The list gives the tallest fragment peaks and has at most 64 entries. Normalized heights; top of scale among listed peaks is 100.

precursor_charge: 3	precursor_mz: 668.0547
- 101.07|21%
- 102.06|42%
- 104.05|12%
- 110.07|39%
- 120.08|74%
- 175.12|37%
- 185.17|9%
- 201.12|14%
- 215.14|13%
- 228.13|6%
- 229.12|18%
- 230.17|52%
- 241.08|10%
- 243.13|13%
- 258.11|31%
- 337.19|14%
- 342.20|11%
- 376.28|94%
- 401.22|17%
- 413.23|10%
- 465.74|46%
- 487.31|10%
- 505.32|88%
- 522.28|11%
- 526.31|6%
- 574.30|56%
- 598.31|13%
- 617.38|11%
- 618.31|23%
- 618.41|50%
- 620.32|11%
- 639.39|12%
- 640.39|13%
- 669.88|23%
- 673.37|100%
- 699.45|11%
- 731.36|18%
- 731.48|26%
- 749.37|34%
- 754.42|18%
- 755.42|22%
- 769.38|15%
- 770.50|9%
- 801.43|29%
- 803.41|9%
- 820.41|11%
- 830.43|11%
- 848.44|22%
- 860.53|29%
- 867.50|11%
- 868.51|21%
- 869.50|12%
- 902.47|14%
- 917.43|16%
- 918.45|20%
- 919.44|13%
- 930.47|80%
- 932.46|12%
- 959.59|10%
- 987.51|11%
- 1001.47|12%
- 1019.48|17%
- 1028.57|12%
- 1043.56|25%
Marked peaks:
  376.28 y1
  505.32 y2
  731.48 y4
  860.53 y5
  959.59 y6
  574.30 b3
  673.37 b4
  801.43 b5
  930.47 b6
  1043.56 b7
  487.31 y2-18
  902.47 a6
  342.20 internal-ELV
  101.07 imm. Q
  102.06 imm. E
  230.17 whole tag
Interpretation: (+229.16)-ESQVQELVELIEK(+229.16)
Confidence in the match: very strong
Modifications: a TMT 6/10/11-plex tag on the N-terminus and a TMT 6/10/11-plex tag on K13 | Monoisotopic mass: 2001.1400 Da | Mass error: +1.1 ppm | Cleavages seen: 9 of 12 | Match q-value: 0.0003 | Species: Homo sapiens | Precursor neutral mass: 2001.142 Da
Further peaks fit a co-eluting peptide: (+229.16)-GLGTDEDTIIDIITHR, charge 3, m/z 666.69; its peaks: y1 175.12, y3 413.23, y4 526.31, y5 639.39, y6 754.42, b7 917.43

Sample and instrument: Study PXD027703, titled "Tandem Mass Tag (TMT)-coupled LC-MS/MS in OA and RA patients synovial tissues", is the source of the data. The analysed material came from Homo sapiens. Digested with trypsin. Note that the data were acquired on Q Exactive with HCD fragmentation.